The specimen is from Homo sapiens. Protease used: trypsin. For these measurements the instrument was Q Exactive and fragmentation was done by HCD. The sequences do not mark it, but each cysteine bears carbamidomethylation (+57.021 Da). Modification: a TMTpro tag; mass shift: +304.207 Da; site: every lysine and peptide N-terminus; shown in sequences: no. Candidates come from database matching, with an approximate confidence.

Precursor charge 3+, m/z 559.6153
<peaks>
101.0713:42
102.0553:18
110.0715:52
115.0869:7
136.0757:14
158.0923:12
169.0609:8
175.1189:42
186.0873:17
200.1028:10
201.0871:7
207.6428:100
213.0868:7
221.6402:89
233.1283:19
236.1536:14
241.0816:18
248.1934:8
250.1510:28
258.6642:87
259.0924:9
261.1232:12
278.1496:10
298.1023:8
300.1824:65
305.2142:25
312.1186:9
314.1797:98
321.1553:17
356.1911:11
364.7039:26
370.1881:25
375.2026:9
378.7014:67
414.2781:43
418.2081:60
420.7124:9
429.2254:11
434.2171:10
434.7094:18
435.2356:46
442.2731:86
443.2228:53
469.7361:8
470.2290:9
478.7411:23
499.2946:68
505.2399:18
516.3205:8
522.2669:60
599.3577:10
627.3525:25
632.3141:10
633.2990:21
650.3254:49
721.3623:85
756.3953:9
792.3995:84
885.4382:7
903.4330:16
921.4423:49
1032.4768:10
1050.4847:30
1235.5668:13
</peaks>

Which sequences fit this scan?
HGQEEAAQSPYR [very strong, 99%]

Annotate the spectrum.
immonium Q	101.0713
immonium E	102.0553
immonium H	110.0715
immonium Y	136.0757
y1-NH3	158.0923
y1	175.1189
internal-GQ	186.0873
internal-AQ	200.1028
internal-EA	201.0871
b1++	221.6402
internal-PY-CO	233.1283
internal-EE-H2O	241.0816
b2++	250.1510
internal-EE	259.0924
internal-PY	261.1232
whole tag	305.2142
b3++	314.1797
y2-NH3	321.1553
b4-NH3++	370.1881
b4++	378.7014
a1	414.2781
y3-NH3	418.2081
b5-H2O++	434.2171
b5-NH3++	434.7094
y3	435.2356
b1	442.2731
b5++	443.2228
b6-H2O++	469.7361
b6-NH3++	470.2290
b6++	478.7411
b2	499.2946
y4-NH3	505.2399
y4	522.2669
a3	599.3577
b3	627.3525
y5-H2O	632.3141
y5-NH3	633.2990
y5	650.3254
y6	721.3623
b4	756.3953
y7	792.3995
b5	885.4382
y8-H2O	903.4330
y8	921.4423
y9-H2O	1032.4768
y9	1050.4847
y11	1235.5668

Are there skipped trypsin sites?
No, none.

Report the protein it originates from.
F-box only protein 6 (FBXO6, Q9NRD1), residues 276 to 287.

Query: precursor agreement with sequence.
Calculation gives m/z 559.6152, hence an error of +0.1 ppm.

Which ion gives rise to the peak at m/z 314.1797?
m/z 314.1797 is labelled b3++, which refers to the first 3 residues (HGQ), charge 2+.